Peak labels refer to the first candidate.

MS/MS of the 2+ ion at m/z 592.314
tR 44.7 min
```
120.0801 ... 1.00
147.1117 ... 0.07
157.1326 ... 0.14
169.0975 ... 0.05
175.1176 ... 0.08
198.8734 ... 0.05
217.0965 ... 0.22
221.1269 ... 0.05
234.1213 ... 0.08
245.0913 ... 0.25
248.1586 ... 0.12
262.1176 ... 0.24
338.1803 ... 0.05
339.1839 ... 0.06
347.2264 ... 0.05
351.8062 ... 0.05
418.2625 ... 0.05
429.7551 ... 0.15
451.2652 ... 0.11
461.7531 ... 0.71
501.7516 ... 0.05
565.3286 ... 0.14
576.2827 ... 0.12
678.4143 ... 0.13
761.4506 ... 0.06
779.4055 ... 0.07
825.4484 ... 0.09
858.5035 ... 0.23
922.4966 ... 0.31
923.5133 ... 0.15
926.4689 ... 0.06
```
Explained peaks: [(120.0801, "F immonium"), (147.1117, "y_1+"), (234.1213, "a_2+"), (245.0913, "b_2-NH3+"), (248.1586, "y_2+"), (262.1176, "b_2+"), (347.2264, "y_3+"), (418.2625, "y_4+"), (429.7551, "y_8-CH4SO++"), (461.7531, "y_8++"), (565.3286, "y_5+"), (576.2827, "int PM[+15.9949]LFA"), (678.4143, "y_6+"), (761.4506, "y_7-CH4SO+"), (825.4484, "y_7+"), (858.5035, "y_8-CH4SO+"), (922.4966, "y_8+")]
Likeliest peptide: FNPM[+15.9949]LFAVTK (secure, 99%)
Modified residues: oxidation on M4
Molecular formula: C56H86N12O14S
Theoretical neutral mass: 1182.6107 Da
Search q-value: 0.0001
Neutral mass: 1182.613 Da

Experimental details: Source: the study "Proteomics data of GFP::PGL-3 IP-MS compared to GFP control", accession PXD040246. Sample from Caenorhabditis elegans. Recorded for this sample: material: embryos; treatment: heat stress (26 °C); extract: GFP-Trap immunoprecipitation. Proteins were cut into peptides with trypsin. Mass spectrometer Orbitrap Exploris 480, fragmentation HCD.